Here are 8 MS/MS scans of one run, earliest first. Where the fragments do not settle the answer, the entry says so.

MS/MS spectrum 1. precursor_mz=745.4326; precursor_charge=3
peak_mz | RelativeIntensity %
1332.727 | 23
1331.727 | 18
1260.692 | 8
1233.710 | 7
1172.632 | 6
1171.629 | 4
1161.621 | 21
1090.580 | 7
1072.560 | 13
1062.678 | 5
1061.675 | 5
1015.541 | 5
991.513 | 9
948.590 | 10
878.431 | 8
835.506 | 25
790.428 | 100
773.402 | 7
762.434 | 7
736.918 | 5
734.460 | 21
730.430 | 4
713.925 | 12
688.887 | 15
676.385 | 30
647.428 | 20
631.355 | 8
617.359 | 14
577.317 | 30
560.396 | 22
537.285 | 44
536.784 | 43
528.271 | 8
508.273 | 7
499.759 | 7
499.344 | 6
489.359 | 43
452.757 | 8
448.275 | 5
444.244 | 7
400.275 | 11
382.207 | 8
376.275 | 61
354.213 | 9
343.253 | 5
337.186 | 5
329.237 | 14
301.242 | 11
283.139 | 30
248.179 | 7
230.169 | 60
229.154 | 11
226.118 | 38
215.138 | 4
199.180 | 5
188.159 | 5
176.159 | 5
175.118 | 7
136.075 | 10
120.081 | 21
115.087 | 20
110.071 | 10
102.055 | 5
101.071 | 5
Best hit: [TMT6plex]-AFEVNPQGVLLTSSAIK[TMT6plex] selected as M+2
Chance of being right: 90%
Peak assignments: b5+ at 790.43 | y1+ at 376.28 | tag ion at 230.17 | y2+ at 489.36 | internal-PQ at 226.12 | internal-PQG at 283.14 | b4+ at 676.39 | b3+ at 577.32 | y6+ at 835.51 | y3+ at 560.40 | y5+ at 734.46 | imm. F at 120.08 | y4+ at 647.43 | b8+ at 1072.56 | y7+ at 948.59 | internal-PQGV at 382.21 | a5+ at 762.43 | b5-NH3+ at 773.40 | b9+ isotope at 1172.63 | imm. E at 102.06 | imm. Q at 101.07 | y8+ isotope at 1062.68 | b7+ at 1015.54 | b2+ at 448.28 | y8+ at 1061.68 | internal-LT at 215.14 | b9+ at 1171.63

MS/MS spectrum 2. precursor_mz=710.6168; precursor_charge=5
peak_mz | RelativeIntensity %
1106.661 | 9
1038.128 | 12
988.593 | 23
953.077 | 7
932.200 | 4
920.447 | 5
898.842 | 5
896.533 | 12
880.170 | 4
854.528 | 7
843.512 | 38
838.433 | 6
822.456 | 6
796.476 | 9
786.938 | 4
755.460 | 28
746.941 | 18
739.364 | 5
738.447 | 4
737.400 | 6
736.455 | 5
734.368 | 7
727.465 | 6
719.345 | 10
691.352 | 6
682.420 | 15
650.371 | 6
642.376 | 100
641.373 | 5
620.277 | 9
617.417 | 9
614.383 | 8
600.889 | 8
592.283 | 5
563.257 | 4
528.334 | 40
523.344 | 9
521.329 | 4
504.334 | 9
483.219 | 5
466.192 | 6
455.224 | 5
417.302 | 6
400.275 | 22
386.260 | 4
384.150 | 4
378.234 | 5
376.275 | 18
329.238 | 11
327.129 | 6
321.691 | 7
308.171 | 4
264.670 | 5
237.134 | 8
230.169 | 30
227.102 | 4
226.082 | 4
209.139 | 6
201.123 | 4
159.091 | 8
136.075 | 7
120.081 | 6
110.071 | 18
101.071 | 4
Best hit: [TMT6plex]-VAQNLVGPDNVHVALSLVEYK[TMT6plex]PELQK[TMT6plex] selected as M+1
Chance of being right: 99%
Peak assignments: b4+ at 642.38 | b3+ at 528.33 | y5+ at 843.51 | tag ion at 230.17 | b5+ at 755.46 | y13++ at 988.59 | b2+ at 400.28 | imm. H at 110.07 | y1+ at 376.28 | y8++ at 746.94 | y7++ at 682.42 | y11++ at 896.53 | y14++ at 1038.13 | b1+ at 329.24 | y2+ at 504.33 | y3+ at 617.42 | y9++ at 796.48 | y15++ at 1106.66 | a4+ at 614.38 | y6++ at 600.89 | internal-VH at 237.13 | y12++ at 953.08 | imm. Y at 136.08 | b6+ at 854.53 | b12++ at 737.40 | internal-EYK[TMT6plex] at 650.37 | internal-PDN at 327.13 | a5+ at 727.47 | internal-VH-CO at 209.14 | b14++ at 822.46 | y20+++ at 898.84 | internal-PDNVH at 563.26 | internal-PE at 227.10 | internal-GPDN at 384.15 | internal-LS at 201.12 | b13++ at 786.94 | imm. Q at 101.07 | internal-YK[TMT6plex] at 521.33 | internal-HVA at 308.17

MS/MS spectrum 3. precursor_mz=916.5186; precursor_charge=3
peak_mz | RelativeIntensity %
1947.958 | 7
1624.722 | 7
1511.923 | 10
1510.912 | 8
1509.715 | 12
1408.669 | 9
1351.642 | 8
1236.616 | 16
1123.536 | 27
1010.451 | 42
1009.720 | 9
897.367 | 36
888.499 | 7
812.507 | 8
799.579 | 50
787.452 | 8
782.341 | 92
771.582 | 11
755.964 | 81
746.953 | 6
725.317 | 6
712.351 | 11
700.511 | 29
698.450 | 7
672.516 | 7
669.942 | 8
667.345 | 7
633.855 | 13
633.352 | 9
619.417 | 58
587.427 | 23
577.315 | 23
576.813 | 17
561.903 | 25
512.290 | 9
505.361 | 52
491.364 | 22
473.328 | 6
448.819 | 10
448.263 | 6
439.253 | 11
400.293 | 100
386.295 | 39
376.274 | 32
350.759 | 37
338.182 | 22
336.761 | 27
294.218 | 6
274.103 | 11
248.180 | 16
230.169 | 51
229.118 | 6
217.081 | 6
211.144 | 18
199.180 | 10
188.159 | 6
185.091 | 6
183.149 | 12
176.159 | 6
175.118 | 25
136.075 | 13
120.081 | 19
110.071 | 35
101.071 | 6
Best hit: [TMT6plex]-TLLGSHGQELLIEGTSLVC[Carbamidomethyl]MK[TMT6plex] selected as M+3
Chance of being right: 25%
Peak assignments: tag ion at 230.17 | imm. H at 110.07 | y1+ at 376.27 | b9++ isotope at 577.32 | b9++ at 576.81 | y9-NH3+ at 1236.62 | b10++ isotope at 633.86 | b7-H2O++ at 439.25 | b8++ at 512.29 | b10++ at 633.35 | y3+ at 667.35 | imm. Q at 101.07 | b7++ at 448.26

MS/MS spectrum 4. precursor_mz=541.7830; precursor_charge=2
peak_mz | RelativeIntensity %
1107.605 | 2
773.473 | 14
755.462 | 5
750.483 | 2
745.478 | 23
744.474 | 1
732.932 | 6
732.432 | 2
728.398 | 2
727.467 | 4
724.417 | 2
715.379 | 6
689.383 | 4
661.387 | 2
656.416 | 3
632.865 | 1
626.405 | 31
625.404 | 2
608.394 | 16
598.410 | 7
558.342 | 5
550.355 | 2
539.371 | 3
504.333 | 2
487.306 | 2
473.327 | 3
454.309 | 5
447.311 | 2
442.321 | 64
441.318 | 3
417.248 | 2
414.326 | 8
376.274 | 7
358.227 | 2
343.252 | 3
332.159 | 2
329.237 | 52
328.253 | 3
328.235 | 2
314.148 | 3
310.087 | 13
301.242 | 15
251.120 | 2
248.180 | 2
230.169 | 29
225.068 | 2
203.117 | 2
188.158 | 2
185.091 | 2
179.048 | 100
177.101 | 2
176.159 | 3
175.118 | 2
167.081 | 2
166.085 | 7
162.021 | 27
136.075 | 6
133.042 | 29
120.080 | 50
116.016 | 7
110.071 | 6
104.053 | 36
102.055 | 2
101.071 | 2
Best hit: [TMT6plex]-VIPSFMC[Carbamidomethyl]
Chance of being right: 98%
Peak assignments: y1+ at 179.05 | b2+ at 442.32 | b1+ at 329.24 | imm. F at 120.08 | imm. M at 104.05 | b4+ at 626.41 | tag ion at 230.17 | imm. C(cam) at 133.04 | a5+ at 745.48 | b4-H2O+ at 608.39 | a1+ at 301.24 | b5+ at 773.47 | y2+ at 310.09 | a2+ at 414.33 | a4+ at 598.41 | b5-H2O+ at 755.46 | b3+ at 539.37 | internal-PSF-H2O at 314.15 | internal-PS at 185.09 | internal-PSF at 332.16 | internal-PS-H2O at 167.08

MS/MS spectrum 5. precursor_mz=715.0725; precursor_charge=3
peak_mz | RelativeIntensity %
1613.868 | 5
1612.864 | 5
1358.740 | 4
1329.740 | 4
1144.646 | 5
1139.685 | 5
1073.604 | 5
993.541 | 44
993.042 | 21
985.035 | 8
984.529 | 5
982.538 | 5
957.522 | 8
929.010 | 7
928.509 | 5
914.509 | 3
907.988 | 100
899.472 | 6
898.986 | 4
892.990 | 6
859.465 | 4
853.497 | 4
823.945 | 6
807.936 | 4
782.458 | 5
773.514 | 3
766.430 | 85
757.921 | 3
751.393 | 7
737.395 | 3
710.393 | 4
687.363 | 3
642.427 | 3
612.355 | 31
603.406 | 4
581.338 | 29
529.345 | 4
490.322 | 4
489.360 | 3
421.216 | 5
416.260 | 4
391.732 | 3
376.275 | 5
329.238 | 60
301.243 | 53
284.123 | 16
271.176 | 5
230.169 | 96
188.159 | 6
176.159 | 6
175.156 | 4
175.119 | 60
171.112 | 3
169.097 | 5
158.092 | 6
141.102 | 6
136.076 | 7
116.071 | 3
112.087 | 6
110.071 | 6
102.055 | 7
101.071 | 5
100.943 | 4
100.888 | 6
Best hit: [TMT6plex]-VPADLGAEAGLQQLLGALR with a sodium ion in place of a proton (+21.982 Da); the site is not settled
Chance of being right: 90%
Peak assignments: y18++ at 907.99 | tag ion at 230.17 | y15++ at 766.43 | y1+ at 175.12 | b1+ at 329.24 | a1+ at 301.24 | b4+ at 612.36 | internal-PAD at 284.12 | y16++ at 823.95 | internal-PA-CO at 141.10 | y1-NH3+ at 158.09 | y18-NH3++ at 899.47 | imm. R-NH3 at 112.09 | y11+ at 1139.69 | imm. Q at 101.07 | internal-PA at 169.10 | y2-NH3+ at 271.18 | b6+ at 782.46 | y5+ at 529.35 | b7+ at 853.50 | y17++ at 859.47 | y18-H2O++ at 898.99 | y4+ at 416.26 | y15-NH3++ at 757.92 | internal-LG at 171.11 | y6+ at 642.43

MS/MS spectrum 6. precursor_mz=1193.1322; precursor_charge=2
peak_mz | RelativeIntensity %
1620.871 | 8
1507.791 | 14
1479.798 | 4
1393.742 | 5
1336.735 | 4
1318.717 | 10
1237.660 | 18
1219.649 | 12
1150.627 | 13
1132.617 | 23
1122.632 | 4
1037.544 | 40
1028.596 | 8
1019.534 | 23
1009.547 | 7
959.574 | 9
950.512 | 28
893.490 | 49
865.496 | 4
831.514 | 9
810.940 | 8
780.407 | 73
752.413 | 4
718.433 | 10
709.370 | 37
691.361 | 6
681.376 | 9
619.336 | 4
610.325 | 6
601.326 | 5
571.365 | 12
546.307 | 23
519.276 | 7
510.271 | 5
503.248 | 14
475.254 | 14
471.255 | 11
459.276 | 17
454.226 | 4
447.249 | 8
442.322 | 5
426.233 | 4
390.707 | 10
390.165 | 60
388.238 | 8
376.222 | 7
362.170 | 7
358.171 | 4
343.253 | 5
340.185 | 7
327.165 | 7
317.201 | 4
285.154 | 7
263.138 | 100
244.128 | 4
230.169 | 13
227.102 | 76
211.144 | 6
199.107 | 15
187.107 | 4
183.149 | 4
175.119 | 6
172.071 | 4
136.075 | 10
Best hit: [TMT6plex]-SAASYALGSISVGNLPEYLPF
Chance of being right: 99%
Peak assignments: y2+ at 263.14 | internal-PE at 227.10 | b6+ at 780.41 | internal-PEY at 390.17 | b7+ at 893.49 | b9+ at 1037.54 | b5+ at 709.37 | b8+ at 950.51 | b4+ at 546.31 | b9-H2O+ at 1019.53 | b10-H2O+ at 1132.62 | b11+ at 1237.66 | b3+ at 459.28 | internal-PE-CO at 199.11 | internal-LPEY at 503.25 | b14+ at 1507.79 | tag ion at 230.17 | b10+ at 1150.63 | b11-H2O+ at 1219.65 | b12-H2O+ at 1318.72 | imm. Y at 136.08 | a5+ at 681.38 | b2+ at 388.24 | b15+ at 1620.87 | internal-GNL at 285.15 | internal-LPE at 340.19 | y3+ at 376.22 | a9+ at 1009.55 | internal-LP at 211.14 | b5-H2O+ at 691.36 | b13+ at 1393.74 | a10+ at 1122.63 | b12+ at 1336.74 | b1+ at 317.20 | a6+ at 752.41 | a7+ at 865.50 | internal-GN at 172.07 | internal-SV at 187.11 | internal-SVGN at 358.17 | internal-LP-CO at 183.15 | internal-SVG at 244.13 | a14+ at 1479.80 | internal-NLPE at 454.23

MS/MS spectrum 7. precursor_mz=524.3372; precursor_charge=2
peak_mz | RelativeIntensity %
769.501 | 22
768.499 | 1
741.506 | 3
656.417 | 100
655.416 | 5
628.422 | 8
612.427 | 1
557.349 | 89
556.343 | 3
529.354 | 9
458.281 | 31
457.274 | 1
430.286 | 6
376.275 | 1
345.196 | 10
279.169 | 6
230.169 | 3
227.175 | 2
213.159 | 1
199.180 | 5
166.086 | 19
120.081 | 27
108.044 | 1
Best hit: [TMT6plex]-DLVVLLF
Chance of being right: 99%
Peak assignments: b4+ at 656.42 | b3+ at 557.35 | b2+ at 458.28 | imm. F at 120.08 | b5+ at 769.50 | y1+ at 166.09 | b1+ at 345.20 | a3+ at 529.35 | a4+ at 628.42 | y2+ at 279.17 | a2+ at 430.29 | internal-LL-CO at 199.18 | a5+ at 741.51 | tag ion at 230.17 | internal-LL at 227.18 | internal-LV at 213.16

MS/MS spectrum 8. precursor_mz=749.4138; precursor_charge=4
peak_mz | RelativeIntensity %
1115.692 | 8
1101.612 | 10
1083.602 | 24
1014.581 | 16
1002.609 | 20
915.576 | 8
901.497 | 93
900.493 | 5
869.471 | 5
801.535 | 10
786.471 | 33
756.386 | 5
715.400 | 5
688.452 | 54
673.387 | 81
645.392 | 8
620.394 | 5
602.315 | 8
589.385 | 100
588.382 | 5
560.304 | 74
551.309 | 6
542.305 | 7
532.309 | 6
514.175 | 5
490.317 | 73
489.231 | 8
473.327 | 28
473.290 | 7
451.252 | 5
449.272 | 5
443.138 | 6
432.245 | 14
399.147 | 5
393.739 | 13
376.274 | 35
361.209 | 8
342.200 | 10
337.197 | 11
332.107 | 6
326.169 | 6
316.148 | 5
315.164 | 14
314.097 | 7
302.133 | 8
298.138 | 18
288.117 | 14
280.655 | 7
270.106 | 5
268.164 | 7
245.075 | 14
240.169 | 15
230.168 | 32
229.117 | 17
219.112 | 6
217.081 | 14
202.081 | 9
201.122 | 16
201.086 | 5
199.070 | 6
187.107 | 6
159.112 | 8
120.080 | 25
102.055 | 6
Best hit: [TMT6plex]-MAQLLDLSVDESEAFLSNLVVNK[TMT6plex] selected as M+1
Chance of being right: 99%
Peak assignments: y3+ at 589.39 | b6+ at 901.50 | b4+ at 673.39 | b3+ at 560.30 | y2+ at 490.32 | y4+ at 688.45 | y1+ at 376.27 | b5+ at 786.47 | tag ion at 230.17 | imm. F at 120.08 | b8-H2O+ at 1083.60 | y7+ at 1002.61 | internal-DLS-H2O at 298.14 | internal-LD at 229.12 | b7+ at 1014.58 | internal-LS at 201.12 | internal-SEA at 288.12 | internal-ES at 217.08 | b2+ at 432.25 | internal-DE at 245.08 | internal-LSN at 315.16 | y5+ at 801.54 | internal-LLD at 342.20 | b8+ at 1101.61 | internal-SN at 202.08 | b1+ at 361.21 | y8+ at 1115.69 | internal-SV-CO at 159.11 | y6+ at 915.58 | internal-SVD at 302.13 | a4+ at 645.39 | y2-NH3+ at 473.29 | internal-DES-H2O at 314.10 | internal-SV at 187.11 | internal-DES at 332.11 | internal-ES-H2O at 199.07 | a3+ at 532.31 | imm. E at 102.06 | internal-AF at 219.11 | internal-DLS at 316.15 | internal-EA at 201.09 | internal-SEA-H2O at 270.11

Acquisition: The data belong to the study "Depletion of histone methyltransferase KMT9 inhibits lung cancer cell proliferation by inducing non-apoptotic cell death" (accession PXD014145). Taxon: Homo sapiens. Sample details: strain: A549; material: cells; time: 3 days after transfection; medium: DMEM with 10% fetal calf serum; mixed conditions: siControl and siKMT9alpha knock-down, 4 replicates each. Proteolysis: trypsin. The fragmentation method was HCD, and the measurements were made on Q Exactive.